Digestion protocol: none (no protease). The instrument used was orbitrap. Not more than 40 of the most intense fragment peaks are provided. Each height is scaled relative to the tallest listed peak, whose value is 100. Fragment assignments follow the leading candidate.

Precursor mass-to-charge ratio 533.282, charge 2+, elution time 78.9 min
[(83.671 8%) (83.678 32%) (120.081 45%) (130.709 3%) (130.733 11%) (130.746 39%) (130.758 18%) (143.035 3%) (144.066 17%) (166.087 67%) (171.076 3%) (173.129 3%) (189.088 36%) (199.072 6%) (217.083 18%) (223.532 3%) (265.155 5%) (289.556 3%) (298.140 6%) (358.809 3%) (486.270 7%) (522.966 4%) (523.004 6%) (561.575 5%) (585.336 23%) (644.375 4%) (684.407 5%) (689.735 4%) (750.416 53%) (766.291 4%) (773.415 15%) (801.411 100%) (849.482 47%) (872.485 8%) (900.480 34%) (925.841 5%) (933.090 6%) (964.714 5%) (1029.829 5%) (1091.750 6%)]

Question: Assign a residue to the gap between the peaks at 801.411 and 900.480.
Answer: It works out to 99.069, which fits valine (V) (residue mass 99.068).

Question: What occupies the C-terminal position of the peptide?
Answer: The residue is phenylalanine (F).

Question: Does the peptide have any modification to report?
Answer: No, none to report.

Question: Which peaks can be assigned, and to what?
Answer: y_1 +F (166.087), y_2 +V (265.155), y_6 (750.416), y_7 +V (849.482), b_2 +DT (217.083), b_7 (801.411), b_8 +V (900.480), b_2-H2O (199.072), b_3-H2O (298.140), a_2 (189.088), a_7 (773.415), a_8 (872.485), internal-SRLE (486.270), F immonium (120.081)

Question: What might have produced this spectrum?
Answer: DTVSRLEVF - 99%